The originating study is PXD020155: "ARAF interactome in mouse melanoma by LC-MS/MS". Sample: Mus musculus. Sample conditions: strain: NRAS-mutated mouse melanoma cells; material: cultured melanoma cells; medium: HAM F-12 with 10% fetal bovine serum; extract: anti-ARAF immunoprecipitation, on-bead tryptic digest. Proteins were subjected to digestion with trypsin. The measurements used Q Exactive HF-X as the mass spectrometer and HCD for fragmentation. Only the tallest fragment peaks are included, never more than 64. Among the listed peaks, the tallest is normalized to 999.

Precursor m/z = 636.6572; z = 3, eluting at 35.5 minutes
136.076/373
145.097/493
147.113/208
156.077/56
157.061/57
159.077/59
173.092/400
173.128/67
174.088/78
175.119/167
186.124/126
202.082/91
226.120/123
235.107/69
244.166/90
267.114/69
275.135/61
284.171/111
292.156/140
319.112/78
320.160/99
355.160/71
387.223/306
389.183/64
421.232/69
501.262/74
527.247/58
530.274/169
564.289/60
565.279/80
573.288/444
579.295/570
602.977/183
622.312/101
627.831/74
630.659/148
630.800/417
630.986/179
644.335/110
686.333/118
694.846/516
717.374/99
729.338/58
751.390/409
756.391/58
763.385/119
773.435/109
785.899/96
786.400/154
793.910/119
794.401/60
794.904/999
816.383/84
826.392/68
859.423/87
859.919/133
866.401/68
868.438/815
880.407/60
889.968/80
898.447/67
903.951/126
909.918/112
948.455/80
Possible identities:
* TAFSLKDEQDQNSLRR, probability 99%
Modifications: none
Elemental formula: C79H130N26O29
Monoisotopic mass: 1906.9497 Da
Precursor mass error: +0.0 ppm
Cleavages seen: 9 of 15
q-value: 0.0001
Protein: ATPase family AAA domain-containing protein 5 (Atad5, Q4QY64)
Protein positions: 497-512
Stretches of unproven order: E8-D10, Q11-R15
Fragment matches: y13++ 794.904, y14++ 868.438, y14+++ 579.295, y11++ 694.846, a2+ 145.097, y9++ 573.288, y10++ 630.800, y12++ 751.390, b2+ 173.092, y6++ 387.223, y15+++ 602.977, parent-NH3+++ 630.986, y13+++ 530.274, y1+ 175.119, y13-NH3++ 786.400, parent-H2O+++ 630.659, y14-NH3++ 859.919, y15++ 903.951, y11-NH3++ 686.333, y6+ 773.435, b3+ 320.160, y13-H2O++ 785.899, internal NS 202.082, internal NS-CO 174.088, internal FS 235.107, b4-H2O+ 389.183